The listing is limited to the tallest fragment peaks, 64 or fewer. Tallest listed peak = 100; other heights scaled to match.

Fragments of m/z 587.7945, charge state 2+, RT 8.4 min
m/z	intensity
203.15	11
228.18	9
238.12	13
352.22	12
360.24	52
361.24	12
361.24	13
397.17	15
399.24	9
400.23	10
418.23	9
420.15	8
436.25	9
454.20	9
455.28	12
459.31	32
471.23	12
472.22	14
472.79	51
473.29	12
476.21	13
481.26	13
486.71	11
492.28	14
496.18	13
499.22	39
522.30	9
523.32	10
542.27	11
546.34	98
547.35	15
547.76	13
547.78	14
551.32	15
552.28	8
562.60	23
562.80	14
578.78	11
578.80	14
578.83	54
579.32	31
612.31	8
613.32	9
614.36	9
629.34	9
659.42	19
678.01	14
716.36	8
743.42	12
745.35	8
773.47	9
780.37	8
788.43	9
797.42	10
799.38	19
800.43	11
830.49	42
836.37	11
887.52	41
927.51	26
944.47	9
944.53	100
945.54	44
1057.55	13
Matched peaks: a2 (203.15), y3 (360.24), y3 M+1 (361.24), y4 (459.31), y10^2+ (472.79), b6-17 (499.22), y5 (546.34), y5 M+1 (547.35), precursor-18^2+ (578.83), b7-17 (612.31), b7 (629.34), y6 (659.42), b8 (716.36), y7 (773.47), b9-18 (797.42), y8 (830.49), y9 (887.52), y10-17 (927.51), y10 (944.53), y10 M+1 (945.54)
Possible identities: {"TEGGGNLSVGQR": "near certain"}
Modified residues: none
Theoretical neutral mass: 1173.5738 Da
Error: +0.5 ppm
Cleavages seen: 8 of 11
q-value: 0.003
From protein: Metal resistance protein YCF1 (YCF1, P39109)
Taxon: Saccharomyces cerevisiae
Neutral mass: 1173.574 Da
Cleavage: one end was not made by the enzyme
Order not shown by the fragments: T1-E2, G10-R12

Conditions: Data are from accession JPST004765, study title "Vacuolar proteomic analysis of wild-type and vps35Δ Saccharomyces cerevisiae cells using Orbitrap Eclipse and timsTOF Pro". The analysed material came from Saccharomyces cerevisiae. Sample details: strain: BY4741; material: isolated vacuoles; genotype: wild type; time: stationary phase. The digesting enzyme was trypsin. Expect fragment mass errors of up to 0.5 m/z.